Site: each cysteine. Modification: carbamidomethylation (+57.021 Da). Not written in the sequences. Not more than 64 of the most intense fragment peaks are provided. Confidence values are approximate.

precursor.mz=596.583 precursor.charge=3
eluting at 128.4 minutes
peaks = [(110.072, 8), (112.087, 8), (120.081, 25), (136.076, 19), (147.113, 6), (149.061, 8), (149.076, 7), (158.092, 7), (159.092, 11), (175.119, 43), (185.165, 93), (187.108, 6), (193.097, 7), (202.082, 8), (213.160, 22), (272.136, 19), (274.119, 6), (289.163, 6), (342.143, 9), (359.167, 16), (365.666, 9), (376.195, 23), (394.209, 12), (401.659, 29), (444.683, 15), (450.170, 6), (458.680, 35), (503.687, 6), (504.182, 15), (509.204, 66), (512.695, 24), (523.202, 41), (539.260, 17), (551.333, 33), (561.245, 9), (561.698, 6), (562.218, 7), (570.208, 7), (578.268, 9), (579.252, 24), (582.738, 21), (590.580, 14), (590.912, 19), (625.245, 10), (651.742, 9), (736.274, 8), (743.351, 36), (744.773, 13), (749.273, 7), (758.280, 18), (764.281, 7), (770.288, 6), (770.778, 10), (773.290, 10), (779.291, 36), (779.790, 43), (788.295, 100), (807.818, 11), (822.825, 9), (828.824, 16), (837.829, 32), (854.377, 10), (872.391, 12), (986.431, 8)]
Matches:
* LVSWYDNEFGYSNR with a calcium ion in place of two protons (+37.947 Da) (unlocalised)	good, 90%
Precursor neutral mass: 1786.727 Da
Assignments:
- 788.295: y12²⁺
- 185.165: a2
- 779.790: y12-NH3²⁺
- 175.119: y1
- 779.291: y12-H2O²⁺
- 743.351: y6
- 837.829: y13²⁺
- 120.081: imm. F
- 579.252: y5-NH3
- 376.195: y3
- 213.160: b2
- 272.136: y2-NH3
- 136.076: imm. Y
- 590.912: precursor-NH3³⁺
- 539.260: y4
- 828.824: y13-H2O²⁺
- 359.167: y3-NH3
- 590.580: precursor-H2O³⁺
- 744.773: y11²⁺
- 872.391: y7
- 159.092: imm. W
- 854.377: y7-H2O
- 578.268: y5-H2O
- 651.742: y10²⁺
- 202.082: SN internal
- 736.274: y11-NH3²⁺
- 986.431: y8
- 112.087: imm. R-NH3
- 570.208: y9²⁺
- 158.092: y1-NH3
- 187.108: VS internal
- 274.119: SW internal
- 289.163: y2
- 561.698: y9-NH3²⁺

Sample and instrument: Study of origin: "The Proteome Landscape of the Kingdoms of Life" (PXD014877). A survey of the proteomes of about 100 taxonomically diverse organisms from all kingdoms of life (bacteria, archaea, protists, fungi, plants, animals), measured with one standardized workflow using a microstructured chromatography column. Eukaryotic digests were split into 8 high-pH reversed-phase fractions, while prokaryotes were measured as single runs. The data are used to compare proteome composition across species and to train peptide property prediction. Conditions of this sample: organism: Gallus gallus; fraction: high-pH fraction 7. The sample was digested using trypsin. Instrument = Q Exactive; fragmentation = HCD.